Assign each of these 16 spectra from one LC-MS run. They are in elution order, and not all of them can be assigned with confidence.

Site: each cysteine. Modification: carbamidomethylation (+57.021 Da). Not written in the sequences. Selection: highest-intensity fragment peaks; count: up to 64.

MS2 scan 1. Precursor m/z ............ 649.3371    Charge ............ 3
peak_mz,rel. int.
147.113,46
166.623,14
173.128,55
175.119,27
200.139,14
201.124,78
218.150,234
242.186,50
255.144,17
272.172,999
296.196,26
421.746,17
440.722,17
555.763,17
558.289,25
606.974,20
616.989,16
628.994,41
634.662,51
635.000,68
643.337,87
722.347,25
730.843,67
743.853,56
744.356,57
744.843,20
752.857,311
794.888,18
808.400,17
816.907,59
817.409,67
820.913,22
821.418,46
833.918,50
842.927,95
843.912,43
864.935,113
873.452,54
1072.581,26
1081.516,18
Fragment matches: 147.113 y1; 218.150 y2; 558.289 y5; 421.746 y7++; 1072.581 y9; 752.857 y13++; 816.907 y14++; 873.452 y15++; 201.124 b2; 864.935 b15++; 200.139 y2-H2O; 743.853 y13-H2O++; 808.400 y14-NH3++; 296.196 b3-H2O; 173.128 a2; 643.337 precursor-H2O+++; 242.186 int. IK; 744.356 y13-H2O++ isotope; 817.409 y14++ isotope
Proposed peptide: VTIKPAPETEKRPQDAK, carrying a calcium ion in place of two protons (+37.947 Da) at an undetermined site [90%]
Precursor neutral mass: 1944.989 Da

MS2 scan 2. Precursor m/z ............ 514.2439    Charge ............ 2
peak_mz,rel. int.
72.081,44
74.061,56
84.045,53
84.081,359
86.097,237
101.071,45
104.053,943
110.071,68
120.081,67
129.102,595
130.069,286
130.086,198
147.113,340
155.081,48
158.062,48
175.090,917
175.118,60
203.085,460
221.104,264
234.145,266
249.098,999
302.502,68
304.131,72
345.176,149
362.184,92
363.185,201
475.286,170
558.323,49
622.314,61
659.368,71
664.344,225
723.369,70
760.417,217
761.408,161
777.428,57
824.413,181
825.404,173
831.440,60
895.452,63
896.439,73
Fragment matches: 147.113 y1; 234.145 y2; 475.286 y4; 622.314 y5; 723.369 y6; 362.184 y6++; 824.413 y7; 895.452 y8; 203.085 b2; 304.131 b3; 129.102 y1-H2O; 130.086 y1-NH3; 345.176 y3-NH3; 558.323 y5-CH4SO; 659.368 y6-CH4SO; 760.417 y7-CH4SO; 175.090 a2; 74.061 T immonium; 84.045 Q-NH3 immonium; 84.081 K-NH3 immonium; 86.097 L/I immonium; 101.071 Q immonium; 104.053 M immonium
Proposed peptide: MATTM(ox)IQSK at M+1 [55%]; or MATTM(ox)IQ(deam)SK [10%]
Precursor neutral mass: 1026.473 Da (M+1 peak)

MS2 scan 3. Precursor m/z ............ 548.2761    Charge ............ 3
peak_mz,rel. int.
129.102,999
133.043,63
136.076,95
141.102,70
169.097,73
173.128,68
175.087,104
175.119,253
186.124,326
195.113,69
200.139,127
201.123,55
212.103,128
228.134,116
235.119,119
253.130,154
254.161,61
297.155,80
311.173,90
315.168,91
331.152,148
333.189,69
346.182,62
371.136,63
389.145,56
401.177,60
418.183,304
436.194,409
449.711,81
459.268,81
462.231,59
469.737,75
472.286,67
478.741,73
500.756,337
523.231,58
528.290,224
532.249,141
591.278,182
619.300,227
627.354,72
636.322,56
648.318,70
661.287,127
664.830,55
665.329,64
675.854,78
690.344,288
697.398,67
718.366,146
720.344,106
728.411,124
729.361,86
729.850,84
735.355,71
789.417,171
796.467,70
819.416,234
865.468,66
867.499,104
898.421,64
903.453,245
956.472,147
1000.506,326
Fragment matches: 175.119 y1; 346.182 y3; 459.268 y4; 619.300 y5; 718.366 y6; 819.416 y7; 956.472 y8; 478.741 y8++; 636.322 y10++; 664.830 y11++; 729.361 y12++; 186.124 b2; 315.168 b3; 469.737 y8-H2O++; 720.344 y12-H2O++; 169.097 b2-NH3; 297.155 b3-H2O; 371.136 int. EGW(ox)-H2O; 389.145 int. EGW(ox); 133.043 C(cam) immonium; 665.329 y11++ isotope
Proposed peptide: GKEGW(ox)IHTVCINGR [75%]
Precursor neutral mass: 1641.806 Da

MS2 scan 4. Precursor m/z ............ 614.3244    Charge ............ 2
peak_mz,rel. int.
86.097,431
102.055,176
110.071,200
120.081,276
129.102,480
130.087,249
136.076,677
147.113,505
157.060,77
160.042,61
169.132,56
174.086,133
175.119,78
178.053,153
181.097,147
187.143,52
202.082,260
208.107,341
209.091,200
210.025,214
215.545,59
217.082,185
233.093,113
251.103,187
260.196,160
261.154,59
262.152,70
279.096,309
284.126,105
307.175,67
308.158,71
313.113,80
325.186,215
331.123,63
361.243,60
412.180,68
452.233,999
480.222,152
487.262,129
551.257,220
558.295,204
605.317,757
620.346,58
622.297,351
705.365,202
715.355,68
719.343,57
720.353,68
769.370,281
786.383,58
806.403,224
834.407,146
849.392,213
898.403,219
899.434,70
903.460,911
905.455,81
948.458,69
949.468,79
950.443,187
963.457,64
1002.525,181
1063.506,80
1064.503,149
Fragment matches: 147.113 y1; 260.196 y2; 361.243 y3; 620.346 y5; 806.403 y7; 903.460 y8; 452.233 y8++; 1002.525 y9; 325.186 b3; 129.102 y1-H2O; 130.087 y1-NH3; 208.107 b2-H2O; 209.091 b2-NH3; 307.175 b3-H2O; 308.158 b3-NH3; 849.392 b8-H2O; 950.443 b9-H2O; 1064.503 b10-NH3; 605.317 precursor-H2O++; 233.093 int. MT; 284.126 int. PGQ(deam); 412.180 int. PGQ(deam)Q; 86.097 L/I immonium
Proposed peptide: QPVPGQ(deam)QMTLK [90%]; or QPVPGQQ(deam)MTLK [10%]
Modified residues: deamidation on Q6; Theoretical neutral mass: 1226.6329 Da; Precursor neutral mass: 1226.634 Da

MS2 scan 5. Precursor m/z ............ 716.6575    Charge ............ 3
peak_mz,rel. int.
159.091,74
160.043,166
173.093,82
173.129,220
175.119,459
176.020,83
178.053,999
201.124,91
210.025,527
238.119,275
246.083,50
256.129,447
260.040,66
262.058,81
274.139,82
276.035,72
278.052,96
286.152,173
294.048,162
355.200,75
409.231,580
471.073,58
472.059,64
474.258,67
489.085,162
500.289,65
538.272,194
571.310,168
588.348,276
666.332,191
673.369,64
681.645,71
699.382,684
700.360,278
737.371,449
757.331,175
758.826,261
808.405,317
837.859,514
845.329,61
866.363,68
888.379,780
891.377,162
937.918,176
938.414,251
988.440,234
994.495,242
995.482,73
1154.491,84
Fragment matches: 175.119 y1; 409.231 y3; 538.272 y4; 666.332 y5; 737.371 y6; 808.405 y7; 994.495 y8; 758.826 y12++; 837.859 y14++; 888.379 y15++; 937.918 y16++; 988.440 y17++; 173.093 b2; 274.139 b3; 474.258 b5; 1154.491 b11; 256.129 b3-H2O; 355.200 b4-H2O; 173.129 int. TV-CO; 201.124 int. TV; 159.091 W immonium; 938.414 y16++ isotope
Proposed peptide: ATTVTGTPCQDWAAQEPHR + a sodium ion in place of a proton (+21.982 Da) (site open) [90%]
Precursor neutral mass: 2146.951 Da

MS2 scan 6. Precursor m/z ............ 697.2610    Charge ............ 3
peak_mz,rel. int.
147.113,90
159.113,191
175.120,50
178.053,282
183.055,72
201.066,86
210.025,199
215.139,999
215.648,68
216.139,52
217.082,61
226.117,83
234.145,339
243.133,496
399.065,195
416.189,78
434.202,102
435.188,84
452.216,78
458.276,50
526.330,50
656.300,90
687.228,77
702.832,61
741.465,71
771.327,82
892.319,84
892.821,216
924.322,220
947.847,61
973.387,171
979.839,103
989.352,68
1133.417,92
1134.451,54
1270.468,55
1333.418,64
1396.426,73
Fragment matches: 147.113 y1; 234.145 y2; 452.216 y3; 656.300 y5; 771.327 y6; 973.387 y8; 1133.417 y9; 1270.468 y10; 924.322 y15++; 243.133 b2; 434.202 y3-H2O; 435.188 y3-NH3; 979.839 y16-H2O++; 215.139 a2
Proposed peptide: IEGDEEM(ox)HCSDDGFW(diox)SK [90%]
Modified residues: oxidation on M7 and dioxidation on W15; Theoretical neutral mass: 2088.7677 Da; Precursor neutral mass: 2088.761 Da

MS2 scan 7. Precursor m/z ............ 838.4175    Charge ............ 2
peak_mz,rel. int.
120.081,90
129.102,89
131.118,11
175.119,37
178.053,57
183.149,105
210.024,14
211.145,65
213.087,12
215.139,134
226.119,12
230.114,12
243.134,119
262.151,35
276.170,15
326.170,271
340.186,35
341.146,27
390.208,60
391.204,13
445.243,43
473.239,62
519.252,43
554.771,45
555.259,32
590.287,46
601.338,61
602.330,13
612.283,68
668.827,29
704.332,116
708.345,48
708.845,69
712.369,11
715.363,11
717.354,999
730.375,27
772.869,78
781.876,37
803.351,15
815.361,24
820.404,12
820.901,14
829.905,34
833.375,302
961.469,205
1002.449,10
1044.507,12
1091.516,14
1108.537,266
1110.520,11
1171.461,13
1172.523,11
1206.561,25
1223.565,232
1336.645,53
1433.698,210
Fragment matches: 175.119 y1; 262.151 y2; 390.208 y3; 519.252 y4; 590.287 y5; 704.332 y6; 833.375 y7; 961.469 y8; 1108.537 y9; 554.771 y9++; 1223.565 y10; 612.283 y10++; 1336.645 y11; 668.827 y11++; 1433.698 y12; 717.354 y12++; 781.876 y13++; 243.134 b2; 340.186 b3; 715.363 b6; 815.361 y7-H2O; 1091.516 y9-NH3; 708.345 y12-H2O++; 708.845 y12-NH3++; 772.869 y13-H2O++; 215.139 a2; 829.905 precursor-NH3++; 183.149 int. PL-CO; 211.145 int. PL; 276.170 int. FK; 326.170 int. PLD; 473.239 int. PLDF; 601.338 int. PLDFK; 730.375 int. PLDFKE; 120.081 F immonium
Proposed peptide: LQ(deam)PLDFKENAEQSR [99%]
Modified residues: deamidation on Q2; Theoretical neutral mass: 1674.8213 Da; Precursor neutral mass: 1674.820 Da

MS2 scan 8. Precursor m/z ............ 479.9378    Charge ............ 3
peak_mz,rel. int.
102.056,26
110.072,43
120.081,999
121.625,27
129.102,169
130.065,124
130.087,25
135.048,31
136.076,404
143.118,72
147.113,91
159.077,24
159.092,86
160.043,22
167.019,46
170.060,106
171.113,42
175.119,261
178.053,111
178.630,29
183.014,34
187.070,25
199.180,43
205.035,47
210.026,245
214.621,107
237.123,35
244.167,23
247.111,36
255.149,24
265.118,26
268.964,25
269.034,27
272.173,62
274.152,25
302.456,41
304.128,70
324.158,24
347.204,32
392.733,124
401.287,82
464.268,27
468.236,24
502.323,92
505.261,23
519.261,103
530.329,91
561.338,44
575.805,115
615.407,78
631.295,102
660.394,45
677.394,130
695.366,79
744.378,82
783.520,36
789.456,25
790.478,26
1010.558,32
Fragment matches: 175.119 y1; 401.287 y3; 530.329 y4; 677.394 y5; 790.478 y6; 1010.558 y8; 214.621 b3++; 519.261 b8++; 575.805 b9++; 468.236 b4-NH3; 631.295 b5-NH3; 744.378 b6-NH3; 120.081 F immonium; 136.076 Y immonium
Proposed peptide: RRDGYLFQ(deam)LLR [99%]
Modified residues: deamidation on Q8; Theoretical neutral mass: 1436.7888 Da; Precursor neutral mass: 1436.792 Da

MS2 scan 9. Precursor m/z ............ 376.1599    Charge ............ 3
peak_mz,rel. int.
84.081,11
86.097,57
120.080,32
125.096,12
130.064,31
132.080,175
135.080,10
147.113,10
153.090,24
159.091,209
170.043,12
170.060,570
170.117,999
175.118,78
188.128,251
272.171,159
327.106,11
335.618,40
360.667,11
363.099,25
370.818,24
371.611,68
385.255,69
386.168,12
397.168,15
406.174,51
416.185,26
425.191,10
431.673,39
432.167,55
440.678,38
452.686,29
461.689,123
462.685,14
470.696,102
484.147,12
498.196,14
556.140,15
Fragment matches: 175.118 y1; 272.171 y2; 385.255 y3; 406.174 y6++; 470.696 y7++; 397.168 y6-H2O++; 461.689 y7-H2O++; 556.140 int. ELCD(ca); 86.097 L/I immonium; 159.091 W immonium
Proposed peptide: WELCDIPR and a calcium ion in place of two protons (+37.947 Da), position not fixed by the fragments [90%]
Precursor neutral mass: 1125.458 Da

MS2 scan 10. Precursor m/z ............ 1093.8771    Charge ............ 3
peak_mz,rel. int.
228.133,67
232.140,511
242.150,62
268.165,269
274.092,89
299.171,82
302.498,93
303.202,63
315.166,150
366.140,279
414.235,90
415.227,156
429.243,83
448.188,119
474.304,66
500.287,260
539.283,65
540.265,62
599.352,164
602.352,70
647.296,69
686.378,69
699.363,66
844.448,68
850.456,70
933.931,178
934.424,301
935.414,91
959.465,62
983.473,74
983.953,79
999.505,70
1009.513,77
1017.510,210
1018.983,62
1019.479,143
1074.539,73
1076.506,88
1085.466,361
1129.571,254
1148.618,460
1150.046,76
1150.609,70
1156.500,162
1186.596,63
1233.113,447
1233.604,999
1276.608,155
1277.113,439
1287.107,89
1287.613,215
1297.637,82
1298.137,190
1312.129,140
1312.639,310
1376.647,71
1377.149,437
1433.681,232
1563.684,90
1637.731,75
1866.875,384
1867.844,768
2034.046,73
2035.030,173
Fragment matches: 232.140 y2; 1085.466 y9; 1156.500 y10; 1867.844 y16; 934.424 y16++; 983.953 y17++; 1019.479 y18++; 1233.604 y22++; 1277.113 y23++; 1312.639 y24++; 1377.149 y25++; 1433.681 y26++; 414.235 b4; 1129.571 b11; 268.165 b3-H2O; 228.133 int. VQ; 242.150 int. QL; 315.166 int. SVQ; 500.287 int. PAFLA; 599.352 int. PAFLAV
Proposed peptide: VSVQLEASPAFLAVPVEKEQ(deam)APHCICAN(deam)GR [80%]
Precursor neutral mass: 3278.609 Da

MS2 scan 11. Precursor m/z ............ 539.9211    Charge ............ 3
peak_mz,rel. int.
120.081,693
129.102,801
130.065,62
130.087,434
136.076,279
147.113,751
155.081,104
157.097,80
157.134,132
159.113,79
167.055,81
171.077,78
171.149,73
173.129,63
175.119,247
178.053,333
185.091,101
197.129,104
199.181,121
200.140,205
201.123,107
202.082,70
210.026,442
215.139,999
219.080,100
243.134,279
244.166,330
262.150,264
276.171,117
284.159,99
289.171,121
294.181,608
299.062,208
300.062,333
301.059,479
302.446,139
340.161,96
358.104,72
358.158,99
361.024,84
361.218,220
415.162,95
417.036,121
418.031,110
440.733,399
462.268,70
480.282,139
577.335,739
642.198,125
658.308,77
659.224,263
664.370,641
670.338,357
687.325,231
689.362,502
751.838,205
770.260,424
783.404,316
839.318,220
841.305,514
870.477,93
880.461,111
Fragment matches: 147.113 y1; 294.181 y2; 197.129 y3++; 480.282 y4; 577.335 y5; 289.171 y5++; 664.370 y6; 243.134 b2; 358.158 b3; 642.198 b5; 770.260 b6; 841.305 b7; 129.102 y1-H2O; 130.087 y1-NH3; 276.171 y2-H2O; 462.268 y4-H2O; 215.139 a2; 157.097 int. SP-CO; 173.129 int. LS-CO; 185.091 int. SP; 201.123 int. LS; 284.159 int. PSV; 120.081 F immonium
Proposed peptide: LEDMEQALSPSVFK plus an aluminium ion in place of three protons (+23.958 Da), site not determined [90%]
Precursor neutral mass: 1616.741 Da

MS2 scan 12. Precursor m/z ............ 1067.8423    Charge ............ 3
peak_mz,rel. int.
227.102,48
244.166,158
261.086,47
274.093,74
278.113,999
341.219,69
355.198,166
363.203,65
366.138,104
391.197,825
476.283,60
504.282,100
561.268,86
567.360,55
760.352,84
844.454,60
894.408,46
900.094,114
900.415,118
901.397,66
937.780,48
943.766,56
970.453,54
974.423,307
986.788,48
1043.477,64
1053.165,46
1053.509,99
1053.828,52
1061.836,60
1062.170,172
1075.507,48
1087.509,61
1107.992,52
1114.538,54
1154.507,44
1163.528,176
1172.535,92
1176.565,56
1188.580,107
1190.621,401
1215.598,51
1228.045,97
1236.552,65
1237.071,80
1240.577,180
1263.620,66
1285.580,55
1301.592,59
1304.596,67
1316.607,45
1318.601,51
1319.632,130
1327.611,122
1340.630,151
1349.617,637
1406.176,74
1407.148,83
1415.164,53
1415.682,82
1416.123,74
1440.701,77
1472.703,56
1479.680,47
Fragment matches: 244.166 y2; 974.423 y8; 1087.509 y9; 1316.607 y11; 1415.682 y12; 1472.703 y13; 1107.992 y19++; 1172.535 y20++; 1349.617 y23++; 1406.176 y24++; 937.780 y24+++; 278.113 b2; 391.197 b3; 504.282 b4; 1154.507 b9; 1301.592 b10; 1114.538 b19++; 1415.164 b24++; 1479.680 b25++; 355.198 y3-H2O; 1163.528 y20-H2O++; 1228.045 y21-NH3++; 1340.630 y23-H2O++; 261.086 b2-NH3; 363.203 a3; 476.283 a4; 1061.836 precursor-H2O+++; 1062.170 precursor-NH3+++; 227.102 int. PE; 341.219 int. NIL
Proposed peptide: YNILPEKEEFPFALGVQTLPQTCDEPK plus a calcium ion in place of two protons (+37.947 Da), site not determined [90%]
Precursor neutral mass: 3200.505 Da

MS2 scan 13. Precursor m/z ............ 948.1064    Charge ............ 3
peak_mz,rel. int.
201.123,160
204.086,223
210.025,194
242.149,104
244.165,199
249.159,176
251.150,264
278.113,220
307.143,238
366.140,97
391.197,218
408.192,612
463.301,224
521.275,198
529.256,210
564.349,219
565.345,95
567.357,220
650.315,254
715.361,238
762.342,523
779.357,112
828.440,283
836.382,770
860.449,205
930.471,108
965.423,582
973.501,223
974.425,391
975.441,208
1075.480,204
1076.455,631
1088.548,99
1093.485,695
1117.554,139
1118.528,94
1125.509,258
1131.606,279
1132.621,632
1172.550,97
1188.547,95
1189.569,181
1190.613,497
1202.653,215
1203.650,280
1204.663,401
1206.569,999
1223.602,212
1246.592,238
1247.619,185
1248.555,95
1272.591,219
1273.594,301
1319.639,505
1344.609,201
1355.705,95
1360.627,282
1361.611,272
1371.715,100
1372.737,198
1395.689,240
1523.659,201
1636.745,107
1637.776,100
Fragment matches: 307.143 y2; 408.192 y3; 521.275 y4; 650.315 y5; 779.357 y6; 836.382 y7; 965.423 y8; 1093.485 y9; 1206.569 y10; 1319.639 y11; 529.256 b5; 715.361 b7; 828.440 b8; 1360.627 b12; 1523.659 b13; 762.342 b13++; 1636.745 b14; 1075.480 y9-H2O; 1076.455 y9-NH3; 1188.547 y10-H2O; 242.149 int. IQ; 278.113 int. NY; 391.197 int. NYL
Proposed peptide: DGEKVSVLCQ(deam)ENYLIQEGEEITCK [70%]; or DGEKVSVLCQEN(deam)YLIQEGEEITCK [25%]
Precursor neutral mass: 2841.297 Da

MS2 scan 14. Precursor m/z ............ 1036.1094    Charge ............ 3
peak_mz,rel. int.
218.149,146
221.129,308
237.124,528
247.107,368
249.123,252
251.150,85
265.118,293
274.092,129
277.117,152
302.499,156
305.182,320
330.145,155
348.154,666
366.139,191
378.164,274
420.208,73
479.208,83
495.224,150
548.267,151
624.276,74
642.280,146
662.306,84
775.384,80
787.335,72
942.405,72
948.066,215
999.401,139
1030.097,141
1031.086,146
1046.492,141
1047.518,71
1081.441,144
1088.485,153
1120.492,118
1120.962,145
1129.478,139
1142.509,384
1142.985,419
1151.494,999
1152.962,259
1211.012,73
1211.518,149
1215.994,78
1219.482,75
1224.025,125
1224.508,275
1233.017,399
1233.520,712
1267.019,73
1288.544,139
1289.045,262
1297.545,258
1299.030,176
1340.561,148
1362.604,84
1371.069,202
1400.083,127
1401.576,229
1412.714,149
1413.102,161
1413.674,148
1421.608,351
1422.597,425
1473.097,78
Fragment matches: no assignments
Proposed peptide: no peptide assigned
Precursor neutral mass: 3105.306 Da

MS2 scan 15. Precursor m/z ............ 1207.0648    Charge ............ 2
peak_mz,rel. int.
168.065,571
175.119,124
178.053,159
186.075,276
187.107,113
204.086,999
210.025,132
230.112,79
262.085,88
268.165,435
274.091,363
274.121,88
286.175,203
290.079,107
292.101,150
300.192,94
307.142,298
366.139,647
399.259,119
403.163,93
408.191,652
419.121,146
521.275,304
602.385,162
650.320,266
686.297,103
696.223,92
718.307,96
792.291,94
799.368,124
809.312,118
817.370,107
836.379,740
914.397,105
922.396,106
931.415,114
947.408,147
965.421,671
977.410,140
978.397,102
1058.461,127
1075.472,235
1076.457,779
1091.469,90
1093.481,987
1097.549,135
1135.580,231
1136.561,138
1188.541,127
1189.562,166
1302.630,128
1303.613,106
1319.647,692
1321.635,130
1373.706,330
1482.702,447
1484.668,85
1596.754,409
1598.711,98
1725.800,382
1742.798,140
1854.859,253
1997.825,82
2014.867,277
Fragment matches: 307.142 y2; 408.191 y3; 521.275 y4; 650.320 y5; 836.379 y7; 965.421 y8; 1093.481 y9; 1319.647 y11; 1482.702 y12; 1596.754 y13; 1725.800 y14; 2014.867 y16; 187.107 b2; 286.175 b3; 399.259 b4; 817.370 b7; 931.415 b8; 947.408 y8-H2O; 1075.472 y9-H2O; 1997.825 y16-NH3; 268.165 b3-H2O; 799.368 b7-H2O; 914.397 b8-NH3; 1189.562 b10-H2O; 1302.630 b11-H2O; 1303.613 b11-NH3; 262.085 int. TC; 274.121 int. LC; 290.079 int. CQ(deam); 300.192 int. SVL; 403.163 int. LCQ(deam); 419.121 int. CQ(deam)E
Proposed peptide: VSVLCQ(deam)ENYLIQEGEEITCK [99%]
Modified residues: deamidation on Q6; Theoretical neutral mass: 2412.1189 Da; Precursor neutral mass: 2412.115 Da

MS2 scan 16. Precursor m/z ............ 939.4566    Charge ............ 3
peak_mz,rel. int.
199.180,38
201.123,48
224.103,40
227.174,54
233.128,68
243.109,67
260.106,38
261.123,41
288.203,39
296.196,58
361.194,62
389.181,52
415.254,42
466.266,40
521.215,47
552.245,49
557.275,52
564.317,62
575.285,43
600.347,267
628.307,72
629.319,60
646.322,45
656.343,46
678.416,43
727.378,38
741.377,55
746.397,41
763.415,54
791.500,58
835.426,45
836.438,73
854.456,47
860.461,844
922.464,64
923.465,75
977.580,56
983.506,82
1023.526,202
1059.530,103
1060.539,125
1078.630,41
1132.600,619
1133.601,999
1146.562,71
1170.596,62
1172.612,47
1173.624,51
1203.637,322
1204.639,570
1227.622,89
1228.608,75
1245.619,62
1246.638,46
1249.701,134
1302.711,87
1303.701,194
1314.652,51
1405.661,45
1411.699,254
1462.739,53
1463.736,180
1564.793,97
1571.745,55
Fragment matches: 600.347 y5; 763.415 y6; 860.461 y7; 1023.526 y8; 1170.596 y9; 1227.622 y10; 1314.652 y11; 1411.699 y12; 1571.745 y13; 227.174 b2; 741.377 b7; 854.456 b8; 983.506 b9; 1146.562 b10; 1245.619 b11; 1405.661 b12; 746.397 y6-NH3; 466.266 b4-H2O; 836.438 b8-H2O; 1228.608 b11-NH3; 199.180 a2; 389.181 int. PSGF; 552.245 int. PSGFY
Proposed peptide: LLQEGQ(deam)ALEYVCPSGFYPYPVQTR [85%]; or LLQ(deam)EGQALEYVCPSGFYPYPVQTR [10%]
Modified residues: deamidation on Q6; Theoretical neutral mass: 2815.3527 Da; Precursor neutral mass: 2815.348 Da

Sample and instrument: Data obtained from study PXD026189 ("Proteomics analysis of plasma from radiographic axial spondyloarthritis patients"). The biological material was derived from Homo sapiens. Sample details: material: depleted plasma; time: baseline; treatment: none (pre-treatment); clinical group: axial spondyloarthritis, responder. Protein digestion was performed with trypsin. These spectra were measured on Q Exactive HF.